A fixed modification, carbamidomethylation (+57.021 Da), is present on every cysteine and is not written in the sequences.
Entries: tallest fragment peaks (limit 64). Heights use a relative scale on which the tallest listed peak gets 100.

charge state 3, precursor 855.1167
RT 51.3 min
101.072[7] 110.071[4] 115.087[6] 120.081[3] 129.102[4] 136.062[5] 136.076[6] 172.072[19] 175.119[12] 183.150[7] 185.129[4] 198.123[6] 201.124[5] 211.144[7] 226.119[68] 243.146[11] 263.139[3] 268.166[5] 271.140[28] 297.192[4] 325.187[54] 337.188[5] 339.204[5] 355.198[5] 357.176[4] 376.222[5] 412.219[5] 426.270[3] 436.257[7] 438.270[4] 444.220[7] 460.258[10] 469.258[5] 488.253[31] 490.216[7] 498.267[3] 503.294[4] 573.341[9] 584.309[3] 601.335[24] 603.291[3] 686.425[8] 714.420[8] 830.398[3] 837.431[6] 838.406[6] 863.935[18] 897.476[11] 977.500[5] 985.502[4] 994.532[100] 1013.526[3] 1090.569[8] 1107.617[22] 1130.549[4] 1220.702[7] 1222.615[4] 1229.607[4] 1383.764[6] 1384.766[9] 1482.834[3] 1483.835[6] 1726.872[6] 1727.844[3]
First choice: GNVLPLGSVPEGTIVSNVEEKPGDR (confidence 90%)
Mods: none
Molecular formula: C110H183N31O39
Calculated mass: 2562.3289 Da
Explained intensity: 19%
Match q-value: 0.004
From protein: Large ribosomal subunit protein uL2B (RPL2B, P0CX46)
Species: Saccharomyces cerevisiae
Specificity: one end was not made by the enzyme
Fragment assignments: 172.072: b2; 175.119: y1; 243.146: a3; 271.140: b3; 444.220: y4; 830.398: y7; 863.935: y16^2; 985.502: y19^2; 1090.569: y21^2; 1130.549: y10; 1229.607: y11; 1726.872: y16

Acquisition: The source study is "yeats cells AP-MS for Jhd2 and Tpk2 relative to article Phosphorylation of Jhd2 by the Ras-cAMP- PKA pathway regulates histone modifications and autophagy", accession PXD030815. Organism of origin: Saccharomyces cerevisiae. Conditions of this sample: material: affinity-purified protein complexes from cell lysate; medium: YPD rich medium; time: grown to OD600 1.0; extract: anti-FLAG or IgG bead affinity purification, on-bead trypsin digest. Proteins were proteolysed with trypsin. The instrument in this experiment was Q Exactive HF; ions were fragmented by HCD.